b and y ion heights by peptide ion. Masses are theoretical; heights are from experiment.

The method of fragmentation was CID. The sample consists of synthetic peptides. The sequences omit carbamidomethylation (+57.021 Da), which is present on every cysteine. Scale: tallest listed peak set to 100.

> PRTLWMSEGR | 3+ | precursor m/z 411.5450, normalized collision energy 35
<pre>
175.119 (1%) = y1
178.108 (1%) = b3^2
181.095 (1%) = y3^2
224.611 (10%) = y4^2
232.140 (15%) = y2
234.650 (2%) = b4^2
254.161 (1%) = b2
290.131 (23%) = y5^2
327.690 (68%) = b5^2
355.209 (23%) = b3
361.183 (17%) = y3
383.171 (11%) = y6^2
393.210 (55%) = b6^2
436.726 (7%) = b7^2
439.713 (1%) = y7^2
448.215 (100%) = y4
468.293 (17%) = b4
490.237 (1%) = y8^2
501.247 (9%) = b8^2
529.758 (1%) = b9^2
568.287 (5%) = y9^2
579.255 (33%) = y5
654.372 (33%) = b5
765.335 (2%) = y6
785.413 (9%) = b6
872.445 (1%) = b7
878.419 (1%) = y7
</pre>

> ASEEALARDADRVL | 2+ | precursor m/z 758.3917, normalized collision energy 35
<pre>
231.170 (1%) = y2
288.119 (1%) = b3
387.271 (61%) = y3
417.162 (4%) = b4
422.735 (1%) = y7^2
458.254 (3%) = y8^2
472.228 (1%) = b9^2
488.199 (3%) = b5
502.298 (3%) = y4
507.746 (1%) = b10^2
514.796 (3%) = y9^2
550.315 (36%) = y10^2
565.260 (2%) = b11^2
573.336 (61%) = y5
601.283 (3%) = b6
614.836 (43%) = y11^2
643.310 (59%) = b12^2
672.320 (3%) = b7
679.357 (14%) = y12^2
688.362 (15%) = y6
692.844 (24%) = b13^2
722.873 (3%) = y13^2
828.421 (13%) = b8
844.464 (1%) = y7
915.501 (1%) = y8
943.448 (80%) = b9
1014.485 (5%) = b10
1028.585 (1%) = y9
1099.622 (1%) = y10
1129.512 (100%) = b11
1228.664 (1%) = y11
1285.613 (1%) = b12
</pre>

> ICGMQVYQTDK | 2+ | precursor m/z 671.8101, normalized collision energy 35
<pre>
262.140 (3%) = y2
274.122 (15%) = b2
331.143 (10%) = b3
363.187 (10%) = y3
377.193 (1%) = y6^2
441.222 (1%) = y7^2
462.184 (7%) = b4
491.246 (12%) = y4
506.742 (1%) = y8^2
535.253 (1%) = y9^2
590.242 (8%) = b5
615.268 (50%) = y10^2
654.309 (53%) = y5
689.311 (12%) = b6
753.378 (24%) = y6
852.374 (9%) = b7
881.436 (31%) = y7
980.433 (10%) = b8
1012.477 (8%) = y8
1069.498 (100%) = y9
1081.480 (3%) = b9
1196.507 (6%) = b10
1229.529 (5%) = y10
</pre>

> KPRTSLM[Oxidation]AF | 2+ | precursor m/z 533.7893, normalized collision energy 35
<pre>
166.086 (4%) = y1
226.155 (2%) = b2
237.123 (9%) = y2
242.156 (1%) = b4^2
285.672 (1%) = b5^2
382.256 (3%) = b3
384.159 (37%) = y3
415.731 (44%) = b7^2
451.250 (100%) = b8^2
469.742 (3%) = y8^2
483.304 (2%) = b4
497.243 (2%) = y4
570.336 (1%) = b5
584.275 (1%) = y5
683.420 (12%) = b6
685.323 (2%) = y6
830.455 (12%) = b7
841.424 (5%) = y7
901.492 (3%) = b8
938.476 (21%) = y8
</pre>

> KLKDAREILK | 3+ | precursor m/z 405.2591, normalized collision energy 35
<pre>
147.113 (2%) = y1
187.144 (1%) = y3^2
242.186 (1%) = b2
243.158 (1%) = b4^2
260.197 (1%) = y2
365.235 (100%) = y6^2
370.281 (1%) = b3
373.281 (1%) = y3
421.248 (1%) = b7^2
422.748 (1%) = y7^2
477.790 (1%) = b8^2
485.308 (22%) = b4
502.324 (1%) = y4
534.332 (11%) = b9^2
543.338 (11%) = y9^2
556.345 (1%) = b5
712.446 (1%) = b6
729.462 (1%) = y6
841.489 (1%) = b7
844.489 (1%) = y7
</pre>

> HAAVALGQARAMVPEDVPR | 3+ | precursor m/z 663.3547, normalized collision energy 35
<pre>
209.103 (10%) = b2
272.172 (1%) = y2
280.140 (4%) = b3
282.169 (1%) = b6^2
308.158 (1%) = y5^2
310.679 (1%) = b7^2
356.685 (1%) = y6^2
371.240 (19%) = y3
379.209 (6%) = b4
406.219 (1%) = y7^2
450.246 (3%) = b5
486.267 (5%) = y4
488.278 (2%) = b10^2
507.258 (1%) = y9^2
523.796 (2%) = b11^2
563.330 (5%) = b6
585.308 (1%) = y10^2
589.317 (4%) = b12^2
615.310 (1%) = y5
620.352 (3%) = b7
638.851 (13%) = b13^2
684.856 (1%) = y12^2
687.377 (1%) = b14^2
712.362 (8%) = y6
713.367 (13%) = y13^2
748.410 (1%) = b8
751.898 (2%) = b15^2
769.909 (12%) = y14^2
805.428 (29%) = y15^2
809.412 (15%) = b16^2
811.431 (2%) = y7
819.447 (1%) = b9
854.962 (38%) = y16^2
858.946 (2%) = b17^2
890.480 (100%) = y17^2
907.473 (1%) = b18^2
925.999 (40%) = y18^2
942.471 (1%) = y8
975.548 (1%) = b10
1013.508 (1%) = y9
1046.585 (1%) = b11
1169.609 (1%) = y10
1177.626 (1%) = b12
1240.647 (1%) = y11
1276.694 (3%) = b13
1368.705 (1%) = y12
</pre>

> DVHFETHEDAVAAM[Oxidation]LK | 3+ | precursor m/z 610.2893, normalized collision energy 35
<pre>
204.120 (1%) = y3^2
215.103 (2%) = b2
250.119 (1%) = b4^2
260.197 (4%) = y2
275.157 (1%) = y5^2
324.691 (1%) = y6^2
352.162 (20%) = b3
360.210 (2%) = y7^2
365.164 (1%) = b6^2
407.232 (4%) = y3
433.693 (12%) = b7^2
478.269 (16%) = y4
482.244 (3%) = y9^2
498.215 (36%) = b8^2
499.230 (9%) = b4
549.307 (53%) = y5
550.774 (29%) = y10^2
555.728 (35%) = b9^2
591.247 (71%) = b10^2
601.298 (24%) = y11^2
628.273 (19%) = b5
640.781 (27%) = b11^2
648.375 (28%) = y6
665.819 (14%) = y12^2
676.299 (17%) = b12^2
711.818 (10%) = b13^2
719.412 (26%) = y7
729.320 (7%) = b6
739.353 (100%) = y13^2
785.336 (11%) = b14^2
807.883 (50%) = y14^2
834.439 (31%) = y8
841.878 (4%) = b15^2
857.417 (1%) = y15^2
866.379 (5%) = b7
963.482 (19%) = y9
995.422 (1%) = b8
1100.541 (1%) = y10
1110.449 (1%) = b9
1181.486 (2%) = b10
1201.588 (1%) = y11
1280.554 (1%) = b11
1330.631 (1%) = y12
1351.591 (1%) = b12
1422.628 (1%) = b13
1477.699 (1%) = y13
1569.664 (1%) = b14
</pre>

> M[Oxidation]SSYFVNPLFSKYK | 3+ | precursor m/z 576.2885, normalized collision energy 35
<pre>
235.075 (17%) = b2
263.155 (2%) = y4^2
310.176 (6%) = y2
322.107 (4%) = b3
336.689 (3%) = y5^2
393.231 (2%) = y6^2
438.271 (3%) = y3
441.758 (32%) = y7^2
485.170 (5%) = b4
525.303 (17%) = y4
548.313 (76%) = y9^2
621.848 (67%) = y10^2
632.238 (12%) = b5
672.372 (58%) = y5
703.379 (74%) = y11^2
709.345 (3%) = b12^2
731.307 (6%) = b6
746.895 (100%) = y12^2
785.456 (6%) = y6
790.411 (39%) = y13^2
790.876 (39%) = b13^2
845.350 (14%) = b7
882.508 (26%) = y7
942.403 (1%) = b8
996.551 (6%) = y8
1055.487 (2%) = b9
1095.620 (1%) = y9
1202.555 (1%) = b10
1242.688 (1%) = y10
1289.587 (1%) = b11
1417.682 (1%) = b12
</pre>

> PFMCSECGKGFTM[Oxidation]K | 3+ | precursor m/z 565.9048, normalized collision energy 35
<pre>
198.102 (1%) = y3^2
245.128 (16%) = b2
271.636 (2%) = y4^2
294.148 (2%) = y2
300.147 (1%) = y5^2
364.194 (1%) = y6^2
376.169 (3%) = b3
392.705 (3%) = y7^2
395.196 (2%) = y3
472.720 (8%) = y8^2
536.200 (11%) = b4
537.241 (13%) = y9^2
542.264 (7%) = y4
549.214 (7%) = b9^2
580.757 (5%) = y10^2
599.286 (11%) = y5
623.232 (4%) = b5
651.259 (2%) = b11^2
660.773 (28%) = y11^2
701.783 (2%) = b12^2
726.293 (100%) = y12^2
727.381 (16%) = y6
752.274 (6%) = b6
775.301 (5%) = b13^2
784.402 (6%) = y7
799.827 (41%) = y13^2
912.305 (1%) = b7
944.433 (3%) = y8
969.326 (1%) = b8
1097.421 (1%) = b9
1160.507 (1%) = y10
1402.559 (1%) = b12
1451.579 (1%) = y12
</pre>

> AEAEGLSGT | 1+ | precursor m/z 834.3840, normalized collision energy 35
<pre>
264.119 (1%) = y3
272.124 (5%) = b3
377.203 (3%) = y4
401.167 (5%) = b4
434.225 (11%) = y5
458.188 (12%) = b5
563.267 (22%) = y6
571.272 (90%) = b6
634.304 (44%) = y7
658.304 (86%) = b7
715.326 (100%) = b8
763.347 (2%) = y8
</pre>

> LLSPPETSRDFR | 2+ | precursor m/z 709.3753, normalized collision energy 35
<pre>
227.175 (1%) = b2
314.207 (1%) = b3
322.187 (69%) = y2
391.201 (1%) = y6^2
411.260 (1%) = b4
437.214 (1%) = y3
491.272 (1%) = b9^2
504.249 (1%) = y8^2
508.313 (1%) = b5
548.785 (1%) = b10^2
552.775 (11%) = y9^2
593.315 (1%) = y4
596.291 (6%) = y10^2
622.320 (1%) = b11^2
637.356 (1%) = b6
652.833 (2%) = y11^2
680.347 (1%) = y5
738.403 (1%) = b7
781.395 (3%) = y6
825.435 (1%) = b8
910.438 (1%) = y7
981.536 (1%) = b9
1007.490 (1%) = y8
1096.563 (100%) = b10
1104.543 (1%) = y9
1191.575 (1%) = y10
1243.632 (3%) = b11
1304.659 (1%) = y11
</pre>